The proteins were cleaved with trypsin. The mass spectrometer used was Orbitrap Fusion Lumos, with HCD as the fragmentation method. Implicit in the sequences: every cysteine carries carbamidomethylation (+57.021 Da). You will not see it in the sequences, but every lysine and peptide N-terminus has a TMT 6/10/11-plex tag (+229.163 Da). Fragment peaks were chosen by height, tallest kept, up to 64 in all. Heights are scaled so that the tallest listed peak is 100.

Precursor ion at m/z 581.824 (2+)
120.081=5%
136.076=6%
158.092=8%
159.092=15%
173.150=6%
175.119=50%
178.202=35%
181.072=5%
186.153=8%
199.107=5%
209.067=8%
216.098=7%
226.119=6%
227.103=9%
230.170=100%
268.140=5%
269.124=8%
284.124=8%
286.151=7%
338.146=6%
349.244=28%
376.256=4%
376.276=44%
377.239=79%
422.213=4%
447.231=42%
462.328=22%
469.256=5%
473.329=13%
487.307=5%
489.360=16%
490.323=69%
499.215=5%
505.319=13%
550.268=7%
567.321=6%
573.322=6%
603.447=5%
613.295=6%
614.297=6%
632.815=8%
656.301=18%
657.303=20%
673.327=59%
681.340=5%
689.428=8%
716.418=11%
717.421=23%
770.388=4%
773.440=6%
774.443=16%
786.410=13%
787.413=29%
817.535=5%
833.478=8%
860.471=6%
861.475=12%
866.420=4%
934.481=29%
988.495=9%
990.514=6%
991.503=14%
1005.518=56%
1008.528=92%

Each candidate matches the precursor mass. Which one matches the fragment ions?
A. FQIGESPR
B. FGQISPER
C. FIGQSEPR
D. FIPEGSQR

The answer is D.

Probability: 0.99
Ion assignments: 120.081 (imm F), 158.092 (y1-NH3), 175.119 (y1), 230.170 (cleaved tag), 284.124 (internal-PEG), 286.151 (y2-NH3), 349.244 (a1), 377.239 (b1), 447.231 (y4), 462.328 (a2), 490.323 (b2), 499.215 (internal-PEGSQ), 656.301 (y6-NH3), 673.327 (y6), 716.418 (b4), 773.440 (b5), 786.410 (y7), 860.471 (b6)